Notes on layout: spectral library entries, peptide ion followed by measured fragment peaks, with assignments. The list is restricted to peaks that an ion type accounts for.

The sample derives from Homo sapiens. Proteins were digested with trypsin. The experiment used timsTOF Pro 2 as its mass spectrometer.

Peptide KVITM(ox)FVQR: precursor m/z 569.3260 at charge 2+
-----
313.260 / 1 a3,
323.242 / 1 b3-H2O,
341.254 / 5 b3,
402.249 / 4 y3,
549.311 / 16 y4,
560.314 / 2 precursor-H2O++,
572.303 / 2 b5-NH3,
632.351 / 24 y5-CH4SO,
696.341 / 8 y5,
733.395 / 44 y6-CH4SO,
779.389 / 4 y6-H2O,
797.394 / 46 y6,
846.484 / 65 y7-CH4SO,
910.479 / 70 y7,
945.550 / 29 y8-CH4SO,
991.535 / 4 y8-H2O,
1009.545 / 26 y8,
1137.636 / 100 precursor
-----
Posterior probability: 0.99

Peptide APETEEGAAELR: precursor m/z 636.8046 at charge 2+
-----
298.137 / 4 b3,
329.143 / 3 int(EGAA),
381.181 / 2 b4-H2O,
399.195 / 4 b4,
479.230 / 2 y9-H2O++,
488.281 / 2 y4,
616.340 / 17 y6,
657.268 / 3 b6,
727.376 / 3 y7-H2O,
745.384 / 22 y7,
785.328 / 3 b8,
856.422 / 3 y8-H2O,
874.428 / 22 y8,
957.457 / 6 y9-H2O,
975.473 / 62 y9,
985.396 / 2 b10,
1086.509 / 8 y10-H2O,
1104.509 / 31 y10,
1201.567 / 76 y11,
1272.604 / 100 precursor
-----
Posterior probability: 0.99